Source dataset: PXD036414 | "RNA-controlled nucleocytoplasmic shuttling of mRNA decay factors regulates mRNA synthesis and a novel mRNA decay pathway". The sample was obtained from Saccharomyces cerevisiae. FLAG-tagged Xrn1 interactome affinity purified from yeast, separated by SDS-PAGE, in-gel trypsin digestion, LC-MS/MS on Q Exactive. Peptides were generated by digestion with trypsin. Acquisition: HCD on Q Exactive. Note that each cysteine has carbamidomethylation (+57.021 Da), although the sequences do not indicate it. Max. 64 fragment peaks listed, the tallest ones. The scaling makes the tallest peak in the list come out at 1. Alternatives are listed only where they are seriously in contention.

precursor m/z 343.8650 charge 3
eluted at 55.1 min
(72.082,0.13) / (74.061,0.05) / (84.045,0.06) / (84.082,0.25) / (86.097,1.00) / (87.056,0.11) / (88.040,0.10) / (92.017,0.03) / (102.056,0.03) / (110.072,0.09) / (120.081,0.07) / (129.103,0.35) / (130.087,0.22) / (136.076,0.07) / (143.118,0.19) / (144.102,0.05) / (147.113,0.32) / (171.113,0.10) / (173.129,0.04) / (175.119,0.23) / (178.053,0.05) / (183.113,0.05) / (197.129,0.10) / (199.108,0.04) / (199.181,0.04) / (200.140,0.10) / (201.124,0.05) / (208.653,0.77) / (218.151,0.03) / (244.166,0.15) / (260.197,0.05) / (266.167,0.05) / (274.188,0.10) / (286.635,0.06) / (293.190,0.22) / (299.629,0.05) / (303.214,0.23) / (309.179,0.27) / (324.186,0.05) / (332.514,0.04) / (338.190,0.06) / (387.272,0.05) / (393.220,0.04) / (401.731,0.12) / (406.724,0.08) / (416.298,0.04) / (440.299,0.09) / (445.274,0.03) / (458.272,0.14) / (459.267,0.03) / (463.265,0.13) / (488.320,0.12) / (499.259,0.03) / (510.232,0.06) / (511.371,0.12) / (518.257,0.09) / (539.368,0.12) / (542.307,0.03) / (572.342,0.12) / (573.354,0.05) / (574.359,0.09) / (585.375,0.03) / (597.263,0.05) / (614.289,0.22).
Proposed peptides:
1. NIRDDLKR	99%
Mods: none
Calculated monoisotopic mass: 1028.5727 Da
Bonds covered: 6 of 7
Source protein: Tricalbin-3 (TCB3, Q03640)
Species: Saccharomyces cerevisiae
Order not shown by the fragments: R3-D4
Annotated peaks:
ion	m/z
imm(K-NH3)	84.08
imm(L/I)	86.10
a1	87.06
imm(D)	88.04
y1	175.12
a2	200.14
y3^2	208.65
y4^2	266.17
y2	303.21
p-NH3^3	338.19
y6-NH3^2	393.22
y6^2	401.73
y3	416.30
y7^2	458.27
b4	499.26
b5-NH3	597.26
b5	614.29